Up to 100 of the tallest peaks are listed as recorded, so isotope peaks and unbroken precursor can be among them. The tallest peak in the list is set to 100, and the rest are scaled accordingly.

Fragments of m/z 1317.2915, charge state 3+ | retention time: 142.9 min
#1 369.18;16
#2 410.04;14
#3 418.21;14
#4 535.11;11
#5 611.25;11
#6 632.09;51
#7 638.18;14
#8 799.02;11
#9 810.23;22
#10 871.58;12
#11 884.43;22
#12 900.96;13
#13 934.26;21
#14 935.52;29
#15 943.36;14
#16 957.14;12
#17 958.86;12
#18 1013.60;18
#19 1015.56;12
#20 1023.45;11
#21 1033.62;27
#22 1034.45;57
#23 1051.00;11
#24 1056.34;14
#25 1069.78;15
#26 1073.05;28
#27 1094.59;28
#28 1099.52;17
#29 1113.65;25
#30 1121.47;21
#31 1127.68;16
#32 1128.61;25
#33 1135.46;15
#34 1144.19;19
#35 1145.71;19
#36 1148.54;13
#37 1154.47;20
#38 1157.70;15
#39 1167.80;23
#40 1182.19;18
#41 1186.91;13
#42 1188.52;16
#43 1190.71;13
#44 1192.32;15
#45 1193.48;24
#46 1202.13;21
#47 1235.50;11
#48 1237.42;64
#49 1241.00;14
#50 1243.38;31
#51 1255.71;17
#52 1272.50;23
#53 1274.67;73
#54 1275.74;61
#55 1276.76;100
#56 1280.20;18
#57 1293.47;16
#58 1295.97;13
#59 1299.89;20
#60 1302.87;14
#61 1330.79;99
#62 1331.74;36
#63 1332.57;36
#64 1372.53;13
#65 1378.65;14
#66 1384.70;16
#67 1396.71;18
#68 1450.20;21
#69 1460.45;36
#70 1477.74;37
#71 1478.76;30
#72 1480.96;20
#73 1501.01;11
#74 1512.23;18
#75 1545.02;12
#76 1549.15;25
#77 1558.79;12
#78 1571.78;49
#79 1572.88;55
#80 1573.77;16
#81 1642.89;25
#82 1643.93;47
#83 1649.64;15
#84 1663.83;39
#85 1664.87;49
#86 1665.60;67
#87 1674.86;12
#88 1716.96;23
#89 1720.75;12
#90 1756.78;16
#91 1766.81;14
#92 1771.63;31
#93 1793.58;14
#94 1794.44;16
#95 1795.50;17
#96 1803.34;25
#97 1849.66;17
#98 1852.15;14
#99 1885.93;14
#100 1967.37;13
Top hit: [TMT6plex]-YNSGTFGGNFPSLALESESVDAM[Oxidation]PAEVSSQLTAN[Deamidated]GR [80%]
Precursor neutral mass: 3948.853 Da
Peak identities:
- y_13, 1330.79
- b_10, 1274.67
- b_22²⁺, 1237.42
- b_10 13C, 1275.74
- b_13 13C, 1572.88
- b_13, 1571.78
- y_16 13C, 1664.87
- y_16, 1663.83
- y_14, 1477.74
- y_13 13C, 1331.74
- y_14 13C, 1478.76
- b_19²⁺, 1094.59
- y_10, 1033.62
- b_14, 1642.89
- b_26-H2O²⁺, 1450.20
- y_22²⁺, 1154.47
- b_20²⁺, 1144.19
- y_22-H2O²⁺ or y_11-NH3, 1145.71
- b_8, 1013.60
- b_9, 1127.68
- y_4, 418.21
- b_33-H2O²⁺, 1793.58
- b_32²⁺, 1766.81
- y_10-H2O, 1015.56
- b_18²⁺, 1051.00

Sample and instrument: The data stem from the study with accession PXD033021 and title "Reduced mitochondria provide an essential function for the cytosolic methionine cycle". The origin of the sample is Paratrimastix pyriformis. Recorded for this sample: material: cells; tmt channels: differential centrifugation subcellular fractions (LOPIT). The enzyme used for digestion was trypsin. The mass spectrometer used was Orbitrap Fusion, with CID as the fragmentation method. Fragment tolerance: 0.5 m/z.